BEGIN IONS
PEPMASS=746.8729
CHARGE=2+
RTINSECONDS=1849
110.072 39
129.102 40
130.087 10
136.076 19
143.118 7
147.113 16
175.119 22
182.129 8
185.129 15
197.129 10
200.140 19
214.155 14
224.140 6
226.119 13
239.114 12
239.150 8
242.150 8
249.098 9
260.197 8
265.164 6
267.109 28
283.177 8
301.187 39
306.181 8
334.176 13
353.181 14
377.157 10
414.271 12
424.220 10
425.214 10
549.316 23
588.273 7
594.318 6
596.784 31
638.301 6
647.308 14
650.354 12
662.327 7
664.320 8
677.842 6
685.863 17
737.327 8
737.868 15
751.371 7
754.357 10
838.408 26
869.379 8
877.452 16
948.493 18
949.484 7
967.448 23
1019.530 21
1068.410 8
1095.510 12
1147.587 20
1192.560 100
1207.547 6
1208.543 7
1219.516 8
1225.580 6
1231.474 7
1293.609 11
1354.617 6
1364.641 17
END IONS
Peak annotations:
- y1 +R, 175.119
- y4 +NFL, 549.316
- y6 +SD, 751.371
- y7 +S, 838.408
- y8 +E, 967.448
- y9 +Q, 1095.510
- y10 +P, 1192.560
- y10++, 596.784
- y11 +T, 1293.609
- y11++, 647.308
- y12 +A, 1364.641
- b2 +KA, 200.140
- b3 +T, 301.187
- y10-NH3++, 588.273
- y11-H2O++, 638.301
- b2-H2O, 182.129
- b3-H2O, 283.177
- prec-H2O++, 737.868
- internal PQ, 226.119
Plausible peptides: {"KATPQESSDNFLR": "99%"}
PTMs: none
Monoisotopic mass: 1491.7318 Da
Mass error: -0.4 ppm
Share of listed intensity explained: 42%
Cleavages seen: 9 of 12
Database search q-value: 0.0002
Protein match: 12 kDa hemolymph protein d (Q7YWD5)
Measured neutral mass: 1491.731 Da

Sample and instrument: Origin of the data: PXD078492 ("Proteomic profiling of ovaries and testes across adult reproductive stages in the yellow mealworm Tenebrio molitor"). Taxon: Tenebrio molitor. The study profiles the proteomes of adult yellow mealworm gonads to follow reproductive ageing. Ovaries and testes were taken from one eclosion cohort at 1, 20 and 50 days after eclosion: newly emerged adults, peak oviposition and post-peak. Conditions of this sample: material: ovary; time: 1 days post-eclosion. Peptides were produced with trypsin as the protease. For these measurements the instrument was Q Exactive HF and fragmentation was done by HCD.